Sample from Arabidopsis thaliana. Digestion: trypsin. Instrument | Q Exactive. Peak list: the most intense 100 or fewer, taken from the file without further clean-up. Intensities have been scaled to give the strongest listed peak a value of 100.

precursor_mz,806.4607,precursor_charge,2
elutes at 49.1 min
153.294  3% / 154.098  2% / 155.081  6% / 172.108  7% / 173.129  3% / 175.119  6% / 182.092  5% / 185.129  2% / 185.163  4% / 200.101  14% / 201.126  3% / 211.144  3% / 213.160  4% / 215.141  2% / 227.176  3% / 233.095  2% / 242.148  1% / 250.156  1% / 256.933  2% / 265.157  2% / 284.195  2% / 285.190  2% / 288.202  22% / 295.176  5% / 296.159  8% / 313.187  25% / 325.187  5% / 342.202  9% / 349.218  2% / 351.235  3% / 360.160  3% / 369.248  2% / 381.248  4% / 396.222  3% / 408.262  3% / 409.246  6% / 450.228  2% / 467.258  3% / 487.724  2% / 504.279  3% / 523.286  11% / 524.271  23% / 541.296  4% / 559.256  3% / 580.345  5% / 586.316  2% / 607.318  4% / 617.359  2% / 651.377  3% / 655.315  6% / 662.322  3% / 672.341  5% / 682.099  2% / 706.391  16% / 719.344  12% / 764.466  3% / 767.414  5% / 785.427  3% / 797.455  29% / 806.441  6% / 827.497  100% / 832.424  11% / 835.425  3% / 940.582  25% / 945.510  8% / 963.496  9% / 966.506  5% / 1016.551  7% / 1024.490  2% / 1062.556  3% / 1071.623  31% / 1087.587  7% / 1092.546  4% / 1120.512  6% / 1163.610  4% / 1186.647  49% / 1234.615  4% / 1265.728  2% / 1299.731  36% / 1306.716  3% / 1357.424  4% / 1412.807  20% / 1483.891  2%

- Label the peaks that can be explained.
  175.119 -> y(1) | 288.202 -> y(2) | 504.279 -> y(4) | 617.359 -> y(5) | 827.497 -> y(7) | 940.582 -> y(8) | 1071.623 -> y(9) | 1186.647 -> y(10) | 1299.731 -> y(11) | 1412.807 -> y(12) | 200.101 -> b(2) | 313.187 -> b(3) | 541.296 -> b(5) | 672.341 -> b(6) | 785.427 -> b(7) | 182.092 -> b(2)-18 | 295.176 -> b(3)-18 | 296.159 -> b(3)-17 | 408.262 -> b(4)-18 | 409.246 -> b(4)-17 | 523.286 -> b(5)-18 | 524.271 -> b(5)-17 | 655.315 -> b(6)-17 | 767.414 -> b(7)-18 | 1306.716 -> b(12)-18 | 172.108 -> a(2) | 285.190 -> a(3) | 797.455 -> precursor-18^2+ | 185.129 -> int AL | 211.144 -> int LP | 227.176 -> int LL | 342.202 -> int LLD | 360.160 -> int LDM

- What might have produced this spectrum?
  QALLDMLPILTDLR - 99%

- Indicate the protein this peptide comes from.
  Syndetin (At2g27900, A0A178VVF6), residues 242 to 255; number of other genes with the same peptide: 3.

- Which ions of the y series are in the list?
  y1, y2, y4, y5, y7, y8, y9, y10, y11 and y12.

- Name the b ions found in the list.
  b2, b3, b5, b6 and b7.

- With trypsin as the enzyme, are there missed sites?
  None present.